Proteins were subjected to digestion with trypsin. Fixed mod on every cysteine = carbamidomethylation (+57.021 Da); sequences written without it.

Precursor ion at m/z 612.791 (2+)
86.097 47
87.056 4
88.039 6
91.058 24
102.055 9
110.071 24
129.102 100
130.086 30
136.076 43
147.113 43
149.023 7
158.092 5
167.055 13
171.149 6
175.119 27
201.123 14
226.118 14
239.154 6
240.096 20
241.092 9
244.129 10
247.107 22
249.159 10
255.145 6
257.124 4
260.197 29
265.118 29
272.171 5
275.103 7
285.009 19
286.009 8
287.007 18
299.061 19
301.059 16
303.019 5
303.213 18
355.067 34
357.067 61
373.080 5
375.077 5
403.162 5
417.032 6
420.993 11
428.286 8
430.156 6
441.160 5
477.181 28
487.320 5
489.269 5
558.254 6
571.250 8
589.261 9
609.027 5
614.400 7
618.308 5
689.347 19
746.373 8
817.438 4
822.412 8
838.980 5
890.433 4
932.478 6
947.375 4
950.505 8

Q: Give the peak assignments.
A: y1+ +K (147.113), y2+ +L (260.197), y4+ +ND (489.269), y5+ +E (618.308), y6+ +A (689.347), y7+ +K (817.438), y8+ +D (932.478), y1-H2O+ (129.102), y1-NH3+ (130.086), b2-H2O+ (275.103), b5-H2O+ (589.261), b8-H2O+ (947.375), a1+ (102.055), a2+ (265.118), int. AEND (430.156), Imm-L/I (86.097), Imm-N (87.056), Imm-D (88.039), Imm-Y (136.076)

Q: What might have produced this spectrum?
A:
#1 EYDKAENDLK	99%

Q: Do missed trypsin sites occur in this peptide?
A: The count is 1, after K4.

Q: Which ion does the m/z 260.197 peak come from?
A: m/z 260.197 corresponds to y2+, i.e. the last 2 residues (LK), charge 1+.

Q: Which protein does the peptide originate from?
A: Putative 26s protease regulatory subunit S10b (G4VTJ6), residues 45 to 54; number of other genes with the same peptide: 1.

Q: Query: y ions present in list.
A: y1, y2, y4, y5, y6, y7 and y8.